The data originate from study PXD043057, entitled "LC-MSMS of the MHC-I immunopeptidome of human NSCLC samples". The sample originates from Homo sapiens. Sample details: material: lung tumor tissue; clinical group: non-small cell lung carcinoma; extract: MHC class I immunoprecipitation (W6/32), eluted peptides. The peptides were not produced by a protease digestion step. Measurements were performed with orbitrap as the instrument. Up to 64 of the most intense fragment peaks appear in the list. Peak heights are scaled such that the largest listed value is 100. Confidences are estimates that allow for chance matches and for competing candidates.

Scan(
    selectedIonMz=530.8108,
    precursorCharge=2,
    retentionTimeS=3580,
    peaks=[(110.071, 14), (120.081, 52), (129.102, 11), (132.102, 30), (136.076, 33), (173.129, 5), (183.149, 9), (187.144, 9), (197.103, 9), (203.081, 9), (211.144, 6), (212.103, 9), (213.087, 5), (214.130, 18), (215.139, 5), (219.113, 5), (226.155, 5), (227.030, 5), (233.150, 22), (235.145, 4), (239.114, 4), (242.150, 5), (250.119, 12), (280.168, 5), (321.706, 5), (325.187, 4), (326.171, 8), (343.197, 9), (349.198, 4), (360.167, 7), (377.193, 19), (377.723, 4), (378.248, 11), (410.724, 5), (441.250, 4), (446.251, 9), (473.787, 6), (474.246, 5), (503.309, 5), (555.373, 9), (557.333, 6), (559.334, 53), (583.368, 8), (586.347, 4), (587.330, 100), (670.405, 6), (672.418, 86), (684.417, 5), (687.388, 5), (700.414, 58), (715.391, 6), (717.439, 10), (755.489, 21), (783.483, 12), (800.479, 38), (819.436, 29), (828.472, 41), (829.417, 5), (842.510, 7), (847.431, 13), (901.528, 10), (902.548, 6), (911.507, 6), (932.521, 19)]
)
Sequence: GRYPLIQTL, probability 0.99
Elemental formula: C49H81N13O13
Explained intensity: 58%
Cleavages seen: 7 of 8
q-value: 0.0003
Species: Homo sapiens
Residues whose order the peaks leave open: G1-R2
Assignments:
mz,ion
587.330,b5
672.418,a6
700.414,b6
559.334,a5
828.472,b7
800.479,a7
136.076,Y immonium
132.102,y1
233.150,y2
377.193,b3
214.130,b2
343.197,y3-H2O
446.251,a4
197.103,b2-NH3
360.167,b3-NH3
911.507,b8-H2O
474.246,b4
215.139,y2-H2O
349.198,a3